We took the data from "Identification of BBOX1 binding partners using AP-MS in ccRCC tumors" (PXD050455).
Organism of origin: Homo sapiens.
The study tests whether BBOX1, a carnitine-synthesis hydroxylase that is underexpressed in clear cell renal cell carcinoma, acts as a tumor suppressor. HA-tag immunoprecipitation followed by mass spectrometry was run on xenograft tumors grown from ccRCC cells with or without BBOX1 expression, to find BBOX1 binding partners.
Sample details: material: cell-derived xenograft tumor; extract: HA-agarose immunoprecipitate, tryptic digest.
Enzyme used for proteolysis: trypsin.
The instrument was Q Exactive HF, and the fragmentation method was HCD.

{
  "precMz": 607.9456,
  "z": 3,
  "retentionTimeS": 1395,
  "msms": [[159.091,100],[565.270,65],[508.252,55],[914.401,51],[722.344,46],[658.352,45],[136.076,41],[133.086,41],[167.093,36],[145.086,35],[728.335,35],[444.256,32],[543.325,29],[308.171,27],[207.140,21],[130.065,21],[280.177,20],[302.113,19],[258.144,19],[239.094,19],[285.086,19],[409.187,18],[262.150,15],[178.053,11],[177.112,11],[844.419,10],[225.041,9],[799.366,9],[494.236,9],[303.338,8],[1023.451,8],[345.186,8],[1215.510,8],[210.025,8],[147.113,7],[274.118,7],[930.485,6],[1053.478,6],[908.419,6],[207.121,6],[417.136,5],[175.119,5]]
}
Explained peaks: 136.076 Y immonium | 159.091 W immonium | 167.093 a1 | 175.119 y1 | 262.150 y2 | 274.118 internal-DW-CO | 280.177 a2 | 302.113 internal-DW | 308.171 b2 | 345.186 y3-CH4SO | 409.187 y3 | 417.136 internal-DWD | 444.256 y4-CH4SO | 494.236 b4 | 508.252 y4 | 543.325 y5-CH4SO | 565.270 b5 | 658.352 y6-CH4SO | 722.344 y6 | 728.335 b6 | 799.366 b7 | 908.419 y7 | 914.401 b8 | 1023.451 y8 | 1215.510 b10
Assignment: [Carbamidomethyl]-HLEGAYADWDVVM[Oxidation]SR
Estimated probability: 0.45
Next best: H[Carbamidomethyl]LEGAYADWDVVM[Oxidation]SR (0.25)
The doubt is over which residue is modified.